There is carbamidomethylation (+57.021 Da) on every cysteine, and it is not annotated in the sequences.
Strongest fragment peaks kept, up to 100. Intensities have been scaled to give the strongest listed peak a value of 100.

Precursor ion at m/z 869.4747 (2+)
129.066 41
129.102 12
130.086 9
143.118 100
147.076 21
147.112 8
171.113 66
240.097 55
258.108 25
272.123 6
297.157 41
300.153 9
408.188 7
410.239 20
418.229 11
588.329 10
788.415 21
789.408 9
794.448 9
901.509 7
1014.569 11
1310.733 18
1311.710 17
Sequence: GIEQPAQLIAEAVAEAK 0.99
Chemical formula: C76H128N20O26
Calculated mass: 1736.9309 Da
Error: +2.3 ppm
Explained intensity: 81%
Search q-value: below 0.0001
Precursor neutral mass: 1736.935 Da
Fragment annotation:
mz,ion
129.102,y1-H2O
130.086,y1-NH3
143.118,a2
147.112,y1
171.113,b2
240.097,EQ-H2O internal
258.108,EQ internal
272.123,AEA internal
297.157,QPA internal
300.153,b3
410.239,PAQL internal
418.229,y4
588.329,y6
788.415,y8
901.509,y9
1014.569,y10
1310.733,y13

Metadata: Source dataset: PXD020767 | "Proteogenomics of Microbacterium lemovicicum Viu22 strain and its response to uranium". The material is from Microbacterium sp. LEw-1055. Recorded for this sample: strain: Viu22. Digestion was done with trypsin. MS/MS acquired on Q Exactive HF.